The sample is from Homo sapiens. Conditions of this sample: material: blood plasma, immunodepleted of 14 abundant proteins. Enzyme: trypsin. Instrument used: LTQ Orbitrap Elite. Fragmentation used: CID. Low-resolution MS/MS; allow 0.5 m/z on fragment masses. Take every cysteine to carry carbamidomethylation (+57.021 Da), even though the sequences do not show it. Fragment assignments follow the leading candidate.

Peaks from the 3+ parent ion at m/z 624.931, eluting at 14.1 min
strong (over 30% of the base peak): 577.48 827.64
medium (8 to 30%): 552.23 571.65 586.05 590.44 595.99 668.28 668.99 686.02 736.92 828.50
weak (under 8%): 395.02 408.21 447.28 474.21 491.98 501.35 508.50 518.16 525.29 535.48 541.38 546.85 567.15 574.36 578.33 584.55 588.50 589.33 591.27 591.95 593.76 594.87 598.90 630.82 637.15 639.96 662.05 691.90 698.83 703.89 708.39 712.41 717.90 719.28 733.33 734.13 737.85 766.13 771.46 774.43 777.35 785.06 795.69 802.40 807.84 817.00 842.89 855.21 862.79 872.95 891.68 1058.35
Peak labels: 408.21 = y3; 590.44 = y9 2+; 668.28 = y11 2+; 736.92 = y12 2+; 577.48 = y14 3+; 668.99 = b11 2+; 595.99 = b10-H2O 2+
Peptide: [Formyl]-DPCHGVTCRPQETCK, probable
Modified residues: formylation on the N-terminus; Chemical formula: C73H117N25O27S3; Theoretical neutral mass: 1871.7713 Da; Share of listed intensity explained: 37%; Cleavages seen: 6 of 14; Measured neutral mass: 1871.771 Da